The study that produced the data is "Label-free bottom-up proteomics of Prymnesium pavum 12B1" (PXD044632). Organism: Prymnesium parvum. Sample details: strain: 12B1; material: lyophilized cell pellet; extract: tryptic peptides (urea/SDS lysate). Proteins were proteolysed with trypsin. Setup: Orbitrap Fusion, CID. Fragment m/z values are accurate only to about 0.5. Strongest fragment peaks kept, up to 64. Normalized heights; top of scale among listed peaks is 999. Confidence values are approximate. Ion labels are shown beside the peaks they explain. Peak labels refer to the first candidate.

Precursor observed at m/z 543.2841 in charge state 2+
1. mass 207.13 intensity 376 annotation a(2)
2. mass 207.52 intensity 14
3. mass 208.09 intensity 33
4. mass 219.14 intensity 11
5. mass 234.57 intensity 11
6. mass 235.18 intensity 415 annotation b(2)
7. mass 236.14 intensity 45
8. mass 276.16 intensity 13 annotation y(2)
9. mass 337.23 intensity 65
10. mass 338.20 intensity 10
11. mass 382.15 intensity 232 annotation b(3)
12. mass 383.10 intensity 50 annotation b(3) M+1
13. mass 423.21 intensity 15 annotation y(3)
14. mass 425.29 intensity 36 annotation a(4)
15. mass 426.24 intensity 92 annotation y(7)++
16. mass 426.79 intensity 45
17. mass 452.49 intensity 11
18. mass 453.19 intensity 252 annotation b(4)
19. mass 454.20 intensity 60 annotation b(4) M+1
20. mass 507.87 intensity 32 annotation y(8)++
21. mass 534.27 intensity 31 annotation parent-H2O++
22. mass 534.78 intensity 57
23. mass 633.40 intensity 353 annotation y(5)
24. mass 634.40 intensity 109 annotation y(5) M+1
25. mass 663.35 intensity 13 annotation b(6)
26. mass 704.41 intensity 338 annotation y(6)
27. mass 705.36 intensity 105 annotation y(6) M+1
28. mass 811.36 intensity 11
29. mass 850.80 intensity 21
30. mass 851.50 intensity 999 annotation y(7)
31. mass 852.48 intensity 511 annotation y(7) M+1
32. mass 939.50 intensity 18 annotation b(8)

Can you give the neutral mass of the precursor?
1084.554 Da, from (m/z − 1.00728) × 2.

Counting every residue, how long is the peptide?
9 residues in total.

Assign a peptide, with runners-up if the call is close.
AYFAPLFEK (99%)

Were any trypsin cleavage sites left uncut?
No missed sites.

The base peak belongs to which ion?
The peak at m/z 851.50 is the ion y(7), which here means the last 7 residues (FAPLFEK), charge 1+.

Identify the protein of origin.
Isocitrate dehydrogenase (NADP(+)) (AB1Y20_004663, A0AB34IZW7), residues 286 to 294.